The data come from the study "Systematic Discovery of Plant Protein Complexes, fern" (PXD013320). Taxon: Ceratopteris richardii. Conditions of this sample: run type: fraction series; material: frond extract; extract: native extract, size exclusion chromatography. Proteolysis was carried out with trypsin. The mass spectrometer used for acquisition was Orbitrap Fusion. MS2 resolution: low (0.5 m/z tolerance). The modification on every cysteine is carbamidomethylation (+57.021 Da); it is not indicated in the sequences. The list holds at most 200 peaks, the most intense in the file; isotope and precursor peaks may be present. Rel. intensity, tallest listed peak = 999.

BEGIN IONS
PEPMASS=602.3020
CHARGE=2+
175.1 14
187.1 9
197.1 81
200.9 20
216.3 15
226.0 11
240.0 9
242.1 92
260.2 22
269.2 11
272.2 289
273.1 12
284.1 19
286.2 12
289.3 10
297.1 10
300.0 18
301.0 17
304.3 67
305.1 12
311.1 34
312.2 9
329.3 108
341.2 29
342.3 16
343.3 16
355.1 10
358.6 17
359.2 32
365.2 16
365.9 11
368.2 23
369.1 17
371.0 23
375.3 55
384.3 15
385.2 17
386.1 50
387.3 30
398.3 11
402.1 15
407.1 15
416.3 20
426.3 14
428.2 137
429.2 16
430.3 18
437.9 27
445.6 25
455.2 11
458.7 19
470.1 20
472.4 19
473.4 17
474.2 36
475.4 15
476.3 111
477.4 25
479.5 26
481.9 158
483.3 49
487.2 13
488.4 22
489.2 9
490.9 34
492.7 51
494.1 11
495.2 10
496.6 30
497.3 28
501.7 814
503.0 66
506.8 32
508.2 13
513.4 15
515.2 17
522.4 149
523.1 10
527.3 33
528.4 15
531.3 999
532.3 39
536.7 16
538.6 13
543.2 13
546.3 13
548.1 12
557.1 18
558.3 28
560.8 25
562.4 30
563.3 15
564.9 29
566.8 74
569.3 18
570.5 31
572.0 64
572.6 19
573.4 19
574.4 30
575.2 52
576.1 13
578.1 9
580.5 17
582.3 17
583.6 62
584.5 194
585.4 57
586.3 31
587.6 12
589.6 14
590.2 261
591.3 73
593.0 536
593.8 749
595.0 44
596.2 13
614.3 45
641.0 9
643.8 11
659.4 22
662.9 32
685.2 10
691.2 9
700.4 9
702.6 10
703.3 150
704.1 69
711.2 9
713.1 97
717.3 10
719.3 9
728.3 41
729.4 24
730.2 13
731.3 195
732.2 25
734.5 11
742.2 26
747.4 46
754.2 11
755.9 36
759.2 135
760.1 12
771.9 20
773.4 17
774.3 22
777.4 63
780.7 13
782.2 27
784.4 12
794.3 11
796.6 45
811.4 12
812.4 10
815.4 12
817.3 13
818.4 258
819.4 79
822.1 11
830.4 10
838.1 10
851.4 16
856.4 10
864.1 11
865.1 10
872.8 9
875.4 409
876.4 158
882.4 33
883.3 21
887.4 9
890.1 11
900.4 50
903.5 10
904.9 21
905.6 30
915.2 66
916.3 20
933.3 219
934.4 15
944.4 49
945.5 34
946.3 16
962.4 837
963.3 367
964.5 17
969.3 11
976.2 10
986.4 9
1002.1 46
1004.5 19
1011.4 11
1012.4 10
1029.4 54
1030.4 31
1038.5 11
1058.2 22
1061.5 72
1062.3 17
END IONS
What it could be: {"AAVSGDLNTAER": "99%"}
PTMs: none | Formula: C48H82N16O20 | Monoisotopic mass: 1202.5891 Da | Error: +0.3 ppm | Backbone bonds with an ion: 10 of 11 | Organism: Ceratopteris richardii | Neutral mass: 1202.589 Da
Marked peaks:
y(10)++	531.3
y(9)	962.4
prec-H2O++	593.0
y(8)	875.4
y(9) isotope	963.3
y(5)	590.2
y(7)	818.4
y(8) isotope	876.4
y(9)++	481.9
y(6)	703.3
y(10)-H2O++	522.4
y(4)	476.3
b(4)	329.3
b(3)	242.1
y(7) isotope	819.4
y(5) isotope	591.3
y(10)	1061.5
y(3)	375.3
b(11)	1029.4
b(10)	900.4
y(9)-H2O	944.4
b(6)-H2O	483.3
b(7)	614.3
b(8)	728.3
b(4)-H2O	311.1
b(10)-H2O	882.4
b(11) isotope	1030.4
y(4) isotope	477.4
b(8) isotope	729.4
b(5)-H2O	368.2
y(10) isotope	1062.3